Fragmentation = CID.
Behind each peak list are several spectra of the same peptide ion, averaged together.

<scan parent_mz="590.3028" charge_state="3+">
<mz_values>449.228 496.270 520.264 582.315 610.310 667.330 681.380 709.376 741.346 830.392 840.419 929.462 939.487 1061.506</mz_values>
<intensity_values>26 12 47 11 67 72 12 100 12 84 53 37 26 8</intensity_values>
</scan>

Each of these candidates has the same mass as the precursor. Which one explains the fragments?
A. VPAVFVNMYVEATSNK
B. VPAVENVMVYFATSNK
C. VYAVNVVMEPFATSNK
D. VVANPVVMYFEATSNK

B

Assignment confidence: 99%
Annotation:
* 449.228 = y4
* 520.264 = y5
* 667.330 = y6
* 830.392 = y7
* 929.462 = y8
* 496.270 = b5
* 610.310 = b6
* 709.376 = b7
* 840.419 = b8
* 939.487 = b9
* 582.315 = a6
* 681.380 = a7